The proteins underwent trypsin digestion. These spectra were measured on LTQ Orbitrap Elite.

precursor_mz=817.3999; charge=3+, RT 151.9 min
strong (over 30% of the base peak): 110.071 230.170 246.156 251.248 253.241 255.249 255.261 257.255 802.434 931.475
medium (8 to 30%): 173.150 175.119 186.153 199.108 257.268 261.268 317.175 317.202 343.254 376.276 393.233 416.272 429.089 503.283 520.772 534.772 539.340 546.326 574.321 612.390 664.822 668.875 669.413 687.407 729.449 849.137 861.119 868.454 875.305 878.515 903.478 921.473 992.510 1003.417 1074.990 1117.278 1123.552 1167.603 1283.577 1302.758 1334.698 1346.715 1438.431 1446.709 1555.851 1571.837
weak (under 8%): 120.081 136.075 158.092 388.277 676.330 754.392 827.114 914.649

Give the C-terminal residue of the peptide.
R (arginine).

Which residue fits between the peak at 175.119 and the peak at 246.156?
Peak-to-peak difference 71.037; matches alanine (A), residue mass 71.037.

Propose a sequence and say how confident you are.
(+229.16)-IC(+57.02)ALDEHVC(+57.02)MAFAGLTADAR
Chance of being right: 99%

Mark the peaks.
{"175.119": "y1", "246.156": "y2", "921.473": "y9", "992.510": "y10", "1123.552": "y11", "1283.577": "y12", "343.254": "b1", "503.283": "b2", "574.321": "b3", "687.407": "b4", "802.434": "b5", "931.475": "b6", "534.772": "b7(2+)", "1167.603": "b8", "158.092": "y1-NH3", "903.478": "y9-H2O", "546.326": "a3", "110.071": "immonium H", "120.081": "immonium F", "230.170": "intact tag"}

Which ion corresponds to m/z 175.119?
Peak at m/z 175.119, assigned y1: the last residue (R), charge 1+.

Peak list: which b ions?
b1, b2, b3, b4, b5, b6, b7 and b8.

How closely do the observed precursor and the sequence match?
By calculation the m/z is 817.3991, which means an error of +1.0 ppm.